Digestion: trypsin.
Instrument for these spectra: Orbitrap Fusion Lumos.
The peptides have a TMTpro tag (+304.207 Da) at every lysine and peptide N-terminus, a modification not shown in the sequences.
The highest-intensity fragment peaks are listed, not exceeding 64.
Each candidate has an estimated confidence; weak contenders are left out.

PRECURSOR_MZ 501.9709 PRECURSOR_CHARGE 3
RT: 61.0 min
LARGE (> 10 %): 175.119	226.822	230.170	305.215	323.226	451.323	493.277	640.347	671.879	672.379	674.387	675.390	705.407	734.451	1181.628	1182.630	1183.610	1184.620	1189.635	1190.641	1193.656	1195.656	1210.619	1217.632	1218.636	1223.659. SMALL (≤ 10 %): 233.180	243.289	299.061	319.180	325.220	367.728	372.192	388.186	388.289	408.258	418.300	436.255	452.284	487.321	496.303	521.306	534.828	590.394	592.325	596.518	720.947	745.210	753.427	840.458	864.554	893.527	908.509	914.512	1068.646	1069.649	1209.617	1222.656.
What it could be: {"MGFLSGKR": "good"}
Modifications: only the fixed ones | Mass error: +1.3 ppm | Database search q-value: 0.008 | Observed mass: 1502.891 Da | Order taken from the database: G6-K7
Peak identities:
- 175.12: y1
- 864.55: y5
- 1068.65: y7
- 534.83: y7++
- 436.26: b1
- 493.28: b2
- 640.35: b3
- 753.43: b4
- 840.46: b5
- 590.39: y2-NH3
- 734.45: y4-NH3
- 367.73: y4-NH3++
- 408.26: a1
- 305.22: intact tag